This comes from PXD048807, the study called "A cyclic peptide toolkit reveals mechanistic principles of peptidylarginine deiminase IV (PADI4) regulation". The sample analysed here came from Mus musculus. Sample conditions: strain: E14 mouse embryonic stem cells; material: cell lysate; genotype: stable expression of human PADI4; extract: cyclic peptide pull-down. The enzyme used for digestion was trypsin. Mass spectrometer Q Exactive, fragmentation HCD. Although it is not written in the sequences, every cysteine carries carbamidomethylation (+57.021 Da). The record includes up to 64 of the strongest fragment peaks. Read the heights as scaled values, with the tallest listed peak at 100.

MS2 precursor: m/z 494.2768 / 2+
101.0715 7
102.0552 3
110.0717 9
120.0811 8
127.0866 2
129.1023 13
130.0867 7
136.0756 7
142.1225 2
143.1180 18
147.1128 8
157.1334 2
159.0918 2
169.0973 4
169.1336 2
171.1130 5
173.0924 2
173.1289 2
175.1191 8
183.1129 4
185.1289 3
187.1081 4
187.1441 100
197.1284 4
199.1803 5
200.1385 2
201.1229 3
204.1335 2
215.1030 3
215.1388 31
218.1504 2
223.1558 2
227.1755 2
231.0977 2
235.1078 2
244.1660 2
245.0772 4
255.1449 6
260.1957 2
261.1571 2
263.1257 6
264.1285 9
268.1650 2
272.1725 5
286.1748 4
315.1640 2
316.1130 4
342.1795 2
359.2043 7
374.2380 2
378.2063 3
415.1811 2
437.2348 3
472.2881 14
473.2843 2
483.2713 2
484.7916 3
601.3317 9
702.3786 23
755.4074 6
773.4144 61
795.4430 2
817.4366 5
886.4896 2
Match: TLATELSPR, confident, 99%
Error: -0.6 ppm; Share of listed intensity explained: 64%; Backbone bonds with an ion: 7 of 8; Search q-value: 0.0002; Taxon: Mus musculus; Stretches of unproven order: T1-L2
Assigned peaks: 102.0552 = imm E; 157.1334 = internal LA-CO; 173.0924 = internal AT; 173.1289 = internal LS-CO; 175.1191 = y1; 183.1129 = internal LS-H2O; 185.1289 = internal LA; 187.1441 = a2; 197.1284 = b2-H2O; 201.1229 = internal LS; 215.1388 = b2; 231.0977 = internal TE; 255.1449 = y2-NH3; 268.1650 = b3-H2O; 272.1725 = y2; 286.1748 = b3; 342.1795 = y3-NH3; 359.2043 = y3; 378.2063 = y7-H2O++; 472.2881 = y4; 601.3317 = y5; 702.3786 = y6; 755.4074 = y7-H2O; 773.4144 = y7